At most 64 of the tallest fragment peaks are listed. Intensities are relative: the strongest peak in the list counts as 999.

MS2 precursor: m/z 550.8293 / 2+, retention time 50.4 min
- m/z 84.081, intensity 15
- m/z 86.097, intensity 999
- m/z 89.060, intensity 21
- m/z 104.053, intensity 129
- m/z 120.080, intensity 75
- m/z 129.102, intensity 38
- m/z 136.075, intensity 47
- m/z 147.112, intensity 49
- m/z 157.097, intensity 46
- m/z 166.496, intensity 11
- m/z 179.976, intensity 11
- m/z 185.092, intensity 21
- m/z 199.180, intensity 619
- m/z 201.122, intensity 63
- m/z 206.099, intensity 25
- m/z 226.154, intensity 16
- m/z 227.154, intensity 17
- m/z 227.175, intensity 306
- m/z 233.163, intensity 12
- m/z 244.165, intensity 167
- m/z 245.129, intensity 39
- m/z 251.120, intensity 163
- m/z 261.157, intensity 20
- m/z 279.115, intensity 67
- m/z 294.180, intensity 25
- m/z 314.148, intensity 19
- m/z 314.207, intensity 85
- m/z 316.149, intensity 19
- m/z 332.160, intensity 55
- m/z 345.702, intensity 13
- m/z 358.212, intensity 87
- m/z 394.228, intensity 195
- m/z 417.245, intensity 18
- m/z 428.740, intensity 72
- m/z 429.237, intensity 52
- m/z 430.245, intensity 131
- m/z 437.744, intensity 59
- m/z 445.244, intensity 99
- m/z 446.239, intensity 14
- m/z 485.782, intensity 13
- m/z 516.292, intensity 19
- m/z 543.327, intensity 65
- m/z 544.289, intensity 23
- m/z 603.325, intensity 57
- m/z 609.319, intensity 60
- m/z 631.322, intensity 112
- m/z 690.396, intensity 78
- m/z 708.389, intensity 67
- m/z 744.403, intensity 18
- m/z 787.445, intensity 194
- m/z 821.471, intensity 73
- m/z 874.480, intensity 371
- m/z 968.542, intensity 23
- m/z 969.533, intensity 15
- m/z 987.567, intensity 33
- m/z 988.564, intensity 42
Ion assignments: Imm-K-NH3 at 84.081; Imm-L/I at 86.097; Imm-F at 120.080; y1-H2O at 129.102; y1 at 147.112; int. SP-CO at 157.097; int. SP at 185.092; a2 at 199.180; int. LS at 201.122; y2-H2O at 226.154; b2 at 227.175; int. FL-CO at 233.163; y2 at 244.165; int. PF at 245.129; int. FL at 261.157; int. SPF-H2O at 314.148; b3 at 314.207; int. SPF at 332.160; y5²⁺ at 345.702; int. PFL at 358.212; y6²⁺ at 394.228; y7-H2O²⁺ at 428.740; y3 at 430.245; y7²⁺ at 437.744; int. LSPF at 445.244; y4 at 543.327; int. PFLW at 544.289; y5 at 690.396; y6 at 787.445; y7 at 874.480; y8 at 987.567
Sequence: ILSPFLWPK, confident, 99%
Modifications: none; Molecular formula: C57H85N11O11; Calculated monoisotopic mass: 1099.6430 Da; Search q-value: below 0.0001; Protein match: ATP-binding cassette sub-family B member 6 (NEZAVI_LOCUS8648, A0A9P0HBB7); Location: 238-246; Organism: Nezara viridula; Measured neutral mass: 1099.644 Da

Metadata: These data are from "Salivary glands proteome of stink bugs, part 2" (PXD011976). Species: Nezara viridula. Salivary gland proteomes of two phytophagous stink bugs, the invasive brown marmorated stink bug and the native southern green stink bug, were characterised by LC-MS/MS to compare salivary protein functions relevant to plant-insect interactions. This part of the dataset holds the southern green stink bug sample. Conditions of this sample: material: salivary glands; sex and stage: mature female; extract: soluble protein extract, trypsin digest. Protease used: trypsin. The instrument was Q Exactive Plus.